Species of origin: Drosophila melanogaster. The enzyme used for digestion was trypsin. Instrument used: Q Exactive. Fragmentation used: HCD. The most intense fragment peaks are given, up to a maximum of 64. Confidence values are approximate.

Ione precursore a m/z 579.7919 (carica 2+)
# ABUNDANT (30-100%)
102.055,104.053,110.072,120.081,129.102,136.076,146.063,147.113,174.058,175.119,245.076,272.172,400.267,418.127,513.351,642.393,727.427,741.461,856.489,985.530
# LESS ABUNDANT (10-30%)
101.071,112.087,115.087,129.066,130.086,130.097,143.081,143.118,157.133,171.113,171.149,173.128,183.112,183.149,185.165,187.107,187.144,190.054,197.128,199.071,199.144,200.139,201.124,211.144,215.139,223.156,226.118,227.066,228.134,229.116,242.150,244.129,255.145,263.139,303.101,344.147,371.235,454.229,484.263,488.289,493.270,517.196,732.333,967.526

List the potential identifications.
[Acetyl]-MEDVEIKPR - 0.90

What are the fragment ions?
imm E = 102.055, imm M = 104.053, imm R-NH3 = 112.087, a1+ = 146.063, b1+ = 174.058, y1+ = 175.119, internal ED-H2O = 227.066, internal ED = 245.076, y2-NH3+ = 255.145, y2+ = 272.172, b2+ = 303.101, internal EDV = 344.147, y6++ = 371.235, y3+ = 400.267, b3+ = 418.127, y8-H2O++ = 484.263, y8++ = 493.270, y4+ = 513.351, b4+ = 517.196, y5+ = 642.393, y6+ = 741.461, y7+ = 856.489, y8-H2O+ = 967.526, y8+ = 985.530